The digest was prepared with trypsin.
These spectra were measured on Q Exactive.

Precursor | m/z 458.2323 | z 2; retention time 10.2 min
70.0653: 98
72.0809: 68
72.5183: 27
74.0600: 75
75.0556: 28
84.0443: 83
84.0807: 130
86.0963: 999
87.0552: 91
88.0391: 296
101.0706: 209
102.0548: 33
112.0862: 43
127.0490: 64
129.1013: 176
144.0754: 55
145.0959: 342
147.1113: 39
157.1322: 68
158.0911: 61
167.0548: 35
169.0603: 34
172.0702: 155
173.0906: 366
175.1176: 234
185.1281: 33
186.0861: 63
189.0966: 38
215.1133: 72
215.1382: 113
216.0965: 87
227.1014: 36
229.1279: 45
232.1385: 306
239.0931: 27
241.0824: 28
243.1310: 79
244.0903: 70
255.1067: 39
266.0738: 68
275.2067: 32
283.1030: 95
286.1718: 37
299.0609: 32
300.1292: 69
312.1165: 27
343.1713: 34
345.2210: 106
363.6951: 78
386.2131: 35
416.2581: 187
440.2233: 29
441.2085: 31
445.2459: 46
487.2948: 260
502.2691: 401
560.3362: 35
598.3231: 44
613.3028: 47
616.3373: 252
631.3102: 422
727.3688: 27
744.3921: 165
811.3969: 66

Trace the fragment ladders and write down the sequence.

From precursor m/z 458.2323 and charge 2+, the neutral mass comes to 914.450 Da.

Reading from the C-terminal end, the y series starts at water plus a proton (19.018):
y1 175.1176: +156.0998 = R
y2 232.1385: +57.0209 = G
y3 345.2210: +113.0825 = L/I
y4 416.2581: +71.0371 = A
y5 487.2948: +71.0367 = A
y6 616.3373: +129.0425 = E
y7 744.3921: +128.0548 = Q
Interval from the last y ion to the full peptide (MH+): 171.07 = tentatively G + N, order unknown

Stepping through the b ions from the N-terminus, beginning from a proton (1.007):
b2 172.0702: +171.0629 = tentatively G + N, order unknown
b3 300.1292: +128.0590 = Q

Partial sequence: <gap 171.0629>QEAALGR. Each L may be isoleucine.

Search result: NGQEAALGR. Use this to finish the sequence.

The gap of 171.0629 is NG, calculated 171.064.
Calculated mass 914.457 Da; observed 914.450 Da.

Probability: 0.99
Identified fragments: 84.0443 E-H2O immonium | 86.0963 L/I immonium | 87.0552 a1 | 101.0706 Q immonium | 102.0548 E immonium | 112.0862 R-NH3 immonium | 144.0754 a2 | 157.1322 internal AL-CO | 158.0911 y1-NH3 | 172.0702 b2 | 175.1176 y1 | 185.1281 internal AL | 186.0861 internal GQ | 215.1133 y2-NH3 | 232.1385 y2 | 283.1030 b3-NH3 | 300.1292 b3 | 345.2210 y3 | 363.6951 y7-H2O++ | 416.2581 y4 | 487.2948 y5 | 598.3231 y6-H2O | 616.3373 y6 | 727.3688 y7-NH3 | 744.3921 y7
Likely also present: TAIEGGAAAR/2 at m/z 458.74, with 173.0906 b2 | 286.1718 b3 | 445.2459 y5 | 502.2691 y6 | 631.3102 y7